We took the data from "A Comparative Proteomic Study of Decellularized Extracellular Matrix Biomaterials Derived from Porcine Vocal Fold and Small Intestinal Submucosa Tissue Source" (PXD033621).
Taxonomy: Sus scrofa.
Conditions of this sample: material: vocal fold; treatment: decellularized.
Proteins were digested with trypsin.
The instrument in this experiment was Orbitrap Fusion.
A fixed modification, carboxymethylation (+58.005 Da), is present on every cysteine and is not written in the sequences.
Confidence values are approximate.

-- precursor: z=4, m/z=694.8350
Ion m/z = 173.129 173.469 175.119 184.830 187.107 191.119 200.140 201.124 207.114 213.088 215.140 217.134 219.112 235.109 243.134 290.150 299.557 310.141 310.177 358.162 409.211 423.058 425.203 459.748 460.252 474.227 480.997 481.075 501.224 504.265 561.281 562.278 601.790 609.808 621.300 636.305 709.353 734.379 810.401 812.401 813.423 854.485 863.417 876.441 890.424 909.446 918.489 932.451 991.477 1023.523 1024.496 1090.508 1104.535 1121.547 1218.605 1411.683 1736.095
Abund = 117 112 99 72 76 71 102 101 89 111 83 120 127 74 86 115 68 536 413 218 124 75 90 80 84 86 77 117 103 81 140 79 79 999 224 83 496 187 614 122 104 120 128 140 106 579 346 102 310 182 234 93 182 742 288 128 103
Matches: {"FSKEEIEQMFAAFPPDVTGNLDYK": "firm, 99%"}
Modified residues: none
Matched intensity: 66%
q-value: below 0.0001
Marked peaks: 173.13 int VT-28 | 191.12 int FA-28 | 201.12 int VT | 207.11 a2 | 213.09 int PD | 215.14 int EI-28 | 219.11 int FA | 235.11 b2 | 243.13 int EI | 290.15 int FAA | 310.14 int PPD | 310.18 y2 | 409.21 int PPDV | 425.20 y3 | 474.23 b4-18 | 501.22 int EEIE | 561.28 y10(2+) | 609.81 y11(2+) | 621.30 b5 | 709.35 y6 | 734.38 b6 | 810.40 y7 | 863.42 b7 | 991.48 b8 | 1024.50 y9 | 1104.54 y10-17 | 1121.55 y10 | 1218.61 y11 | 1411.68 b12